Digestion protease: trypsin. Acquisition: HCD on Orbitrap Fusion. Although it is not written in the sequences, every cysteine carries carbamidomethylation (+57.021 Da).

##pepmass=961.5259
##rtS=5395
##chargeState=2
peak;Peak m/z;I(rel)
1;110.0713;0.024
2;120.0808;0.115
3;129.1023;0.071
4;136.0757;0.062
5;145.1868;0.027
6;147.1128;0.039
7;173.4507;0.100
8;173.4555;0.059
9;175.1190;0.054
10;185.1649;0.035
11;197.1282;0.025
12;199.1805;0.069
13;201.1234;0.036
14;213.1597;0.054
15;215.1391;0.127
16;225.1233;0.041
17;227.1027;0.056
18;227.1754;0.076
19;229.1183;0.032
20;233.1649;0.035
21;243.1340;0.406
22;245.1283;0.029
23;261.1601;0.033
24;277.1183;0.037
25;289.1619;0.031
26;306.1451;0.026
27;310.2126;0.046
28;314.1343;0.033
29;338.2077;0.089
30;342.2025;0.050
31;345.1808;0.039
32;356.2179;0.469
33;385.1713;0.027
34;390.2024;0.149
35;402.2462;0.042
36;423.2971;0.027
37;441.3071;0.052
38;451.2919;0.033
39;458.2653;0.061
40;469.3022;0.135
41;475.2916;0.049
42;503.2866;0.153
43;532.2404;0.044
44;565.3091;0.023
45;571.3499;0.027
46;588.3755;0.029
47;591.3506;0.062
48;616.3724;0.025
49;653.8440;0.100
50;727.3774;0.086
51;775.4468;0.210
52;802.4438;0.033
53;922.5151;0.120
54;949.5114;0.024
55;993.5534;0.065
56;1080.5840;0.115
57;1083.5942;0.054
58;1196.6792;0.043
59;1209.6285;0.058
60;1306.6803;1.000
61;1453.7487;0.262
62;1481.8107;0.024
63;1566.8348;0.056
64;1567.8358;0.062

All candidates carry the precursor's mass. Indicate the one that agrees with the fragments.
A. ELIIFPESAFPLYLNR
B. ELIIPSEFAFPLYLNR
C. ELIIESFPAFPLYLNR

A: ELIIFPESAFPLYLNR. How many b and y ions does each candidate match? 18 for A, 13 for B and 13 for C.

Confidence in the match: very high
Assigned peaks: 1306.68 y11, 356.22 b3, 243.13 b2, 1453.75 y12, 775.45 y6, 469.30 b4, 215.14 a2, 922.52 y7, 1080.58 y9, 120.08 immonium F, 653.84 y11(2+), 338.21 b3-18, 727.38 y12(2+), 227.18 LI internal, 199.18 LI-28 internal, 993.55 y8, 136.08 immonium Y, 1567.84 y13 iso1, 1209.63 y10, 1566.83 y13, 227.10 PE internal, 175.12 y1, 441.31 a4, 532.24 PESAF internal, 402.25 y3, 225.12 b2-18, 233.16 IF-28 internal, 261.16 IF internal, 451.29 b4-18, 314.13 PES internal, 289.16 y2, 245.13 FP internal, 588.38 a5, 385.17 PESA internal, 306.15 SAF internal, 616.37 b5, 565.31 y4